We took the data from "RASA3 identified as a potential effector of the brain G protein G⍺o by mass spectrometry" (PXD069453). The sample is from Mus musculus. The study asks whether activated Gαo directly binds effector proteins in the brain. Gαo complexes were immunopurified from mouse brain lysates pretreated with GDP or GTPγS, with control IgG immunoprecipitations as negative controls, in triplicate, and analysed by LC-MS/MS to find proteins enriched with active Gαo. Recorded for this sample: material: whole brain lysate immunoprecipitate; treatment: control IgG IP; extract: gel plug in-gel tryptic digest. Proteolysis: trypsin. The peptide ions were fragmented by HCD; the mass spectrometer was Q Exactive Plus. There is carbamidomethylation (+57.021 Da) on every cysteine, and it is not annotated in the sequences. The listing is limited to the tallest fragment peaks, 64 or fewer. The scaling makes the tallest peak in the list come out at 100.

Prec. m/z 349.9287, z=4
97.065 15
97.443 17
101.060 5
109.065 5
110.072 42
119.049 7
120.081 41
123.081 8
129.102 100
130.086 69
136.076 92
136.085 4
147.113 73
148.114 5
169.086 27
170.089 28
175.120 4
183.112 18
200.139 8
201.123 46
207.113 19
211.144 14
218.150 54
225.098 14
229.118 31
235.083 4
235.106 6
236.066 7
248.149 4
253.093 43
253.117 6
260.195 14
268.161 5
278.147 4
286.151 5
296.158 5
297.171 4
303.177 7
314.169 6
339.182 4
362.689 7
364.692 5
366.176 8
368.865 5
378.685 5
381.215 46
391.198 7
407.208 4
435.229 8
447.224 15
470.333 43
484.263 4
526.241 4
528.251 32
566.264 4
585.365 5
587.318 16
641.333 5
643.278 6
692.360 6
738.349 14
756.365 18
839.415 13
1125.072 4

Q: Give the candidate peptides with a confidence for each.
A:
1. LDHKFDLM(+15.99)YAK | near certain

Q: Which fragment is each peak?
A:
Imm-H	110.072
Imm-F	120.081
y1-H2O	129.102
y1-NH3	130.086
Imm-Y	136.076
y1	147.113
y2-H2O	200.139
a2	201.123
YA-CO internal	207.113
y2	218.150
DH-CO internal	225.098
b2	229.118
YA internal	235.106
DH internal	253.093
b3	366.176
b6++	378.685
y3	381.215
KFD internal	391.198
b7++	435.229
y4	528.251
b5	641.333
y6-CH4SO	692.360
b6-H2O	738.349
b6	756.365

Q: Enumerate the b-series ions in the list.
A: b2, b3, b5, b6 and b7.

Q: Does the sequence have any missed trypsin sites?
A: Yes; the enzyme missed 1, after K4.

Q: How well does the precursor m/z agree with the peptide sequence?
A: A theoretical m/z of 349.9287 puts the error at 0.0 ppm.

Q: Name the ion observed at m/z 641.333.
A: The ion b5 accounts for m/z 641.333: the first 5 residues (LDHKF), charge 1+.